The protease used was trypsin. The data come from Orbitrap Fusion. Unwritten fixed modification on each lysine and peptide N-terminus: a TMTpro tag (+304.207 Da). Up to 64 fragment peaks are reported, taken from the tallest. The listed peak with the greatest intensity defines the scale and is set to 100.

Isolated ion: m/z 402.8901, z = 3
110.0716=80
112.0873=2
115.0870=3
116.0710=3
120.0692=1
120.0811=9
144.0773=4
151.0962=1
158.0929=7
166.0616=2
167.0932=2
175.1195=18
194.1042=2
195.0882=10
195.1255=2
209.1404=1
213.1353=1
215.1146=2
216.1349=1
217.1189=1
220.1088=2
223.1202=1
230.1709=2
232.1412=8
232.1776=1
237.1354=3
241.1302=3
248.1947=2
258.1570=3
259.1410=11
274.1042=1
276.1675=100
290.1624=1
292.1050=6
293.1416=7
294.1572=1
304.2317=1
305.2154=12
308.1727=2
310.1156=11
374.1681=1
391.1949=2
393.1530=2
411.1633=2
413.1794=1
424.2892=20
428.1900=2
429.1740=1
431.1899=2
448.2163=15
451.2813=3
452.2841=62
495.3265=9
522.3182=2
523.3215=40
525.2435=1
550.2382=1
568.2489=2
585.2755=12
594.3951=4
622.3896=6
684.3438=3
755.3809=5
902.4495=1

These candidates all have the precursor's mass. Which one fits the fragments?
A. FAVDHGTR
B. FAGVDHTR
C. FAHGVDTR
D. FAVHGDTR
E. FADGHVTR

Result: D, FAVHGDTR.

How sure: very strong
Assigned peaks: imm H at 110.0716 | imm R-NH3 at 112.0873 | imm F at 120.0811 | y1-NH3+ at 158.0929 | internal HG-CO at 167.0932 | y1+ at 175.1195 | internal HG at 195.0882 | internal VH-CO at 209.1404 | internal VH at 237.1354 | y2-H2O+ at 258.1570 | y2-NH3+ at 259.1410 | internal GDT at 274.1042 | y2+ at 276.1675 | y5++ at 293.1416 | internal VHG at 294.1572 | cleaved tag at 305.2154 | internal AVH at 308.1727 | internal HGD at 310.1156 | y3-NH3+ at 374.1681 | y3+ at 391.1949 | internal HGDT at 411.1633 | a1+ at 424.2892 | y4-NH3+ at 431.1899 | y4+ at 448.2163 | b1+ at 452.2841 | a2+ at 495.3265 | b2+ at 523.3215 | y5-NH3+ at 568.2489 | y5+ at 585.2755 | a3+ at 594.3951 | b3+ at 622.3896 | y6+ at 684.3438 | y7+ at 755.3809